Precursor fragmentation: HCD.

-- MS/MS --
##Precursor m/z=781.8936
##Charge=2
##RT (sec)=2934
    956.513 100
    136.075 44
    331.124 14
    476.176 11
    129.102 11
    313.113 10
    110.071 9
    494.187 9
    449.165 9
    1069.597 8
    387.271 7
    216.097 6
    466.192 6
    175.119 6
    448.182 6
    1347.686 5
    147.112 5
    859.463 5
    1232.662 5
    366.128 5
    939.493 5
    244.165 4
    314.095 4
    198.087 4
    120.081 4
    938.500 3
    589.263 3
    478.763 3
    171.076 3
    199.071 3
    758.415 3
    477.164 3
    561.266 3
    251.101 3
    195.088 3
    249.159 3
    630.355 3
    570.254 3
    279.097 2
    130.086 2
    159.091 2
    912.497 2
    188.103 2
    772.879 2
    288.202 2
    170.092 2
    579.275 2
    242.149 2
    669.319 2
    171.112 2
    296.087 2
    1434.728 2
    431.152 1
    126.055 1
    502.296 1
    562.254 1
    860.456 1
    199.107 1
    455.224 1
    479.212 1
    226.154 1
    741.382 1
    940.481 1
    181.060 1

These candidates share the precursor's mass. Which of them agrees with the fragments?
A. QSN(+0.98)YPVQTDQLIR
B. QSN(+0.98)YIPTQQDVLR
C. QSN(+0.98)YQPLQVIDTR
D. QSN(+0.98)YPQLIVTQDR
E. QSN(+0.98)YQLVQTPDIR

B, namely QSN(+0.98)YIPTQQDVLR. The matched b and y ions number 9 for A, 16 for B, 8 for C, 8 for D and 9 for E.

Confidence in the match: 99%
Peak annotations: 136.075 imm. Y, 171.112 int. PT-CO, 175.119 y1+, 188.103 a2+, 198.087 b2-H2O+, 199.071 b2-NH3+, 199.107 int. PT, 216.097 b2+, 251.101 int. N(+0.98)Y-CO, 279.097 int. N(+0.98)Y, 288.202 y2+, 313.113 b3-H2O+, 314.095 b3-NH3+, 331.124 b3+, 366.128 int. SN(+0.98)Y, 387.271 y3+, 455.224 int. PTQQ, 466.192 a4+, 476.176 b4-H2O+, 477.164 b4-NH3+, 478.763 y8++, 479.212 int. SN(+0.98)YI, 494.187 b4+, 502.296 y4+, 570.254 int. PTQQD, 589.263 b5-H2O+, 630.355 y5+, 669.319 int. PTQQDV, 741.382 y6-NH3+, 758.415 y6+, 772.879 prec-H2O++, 859.463 y7+, 938.500 y8-H2O+, 939.493 y8-NH3+, 956.513 y8+, 1069.597 y9+, 1232.662 y10+, 1347.686 y11+, 1434.728 y12+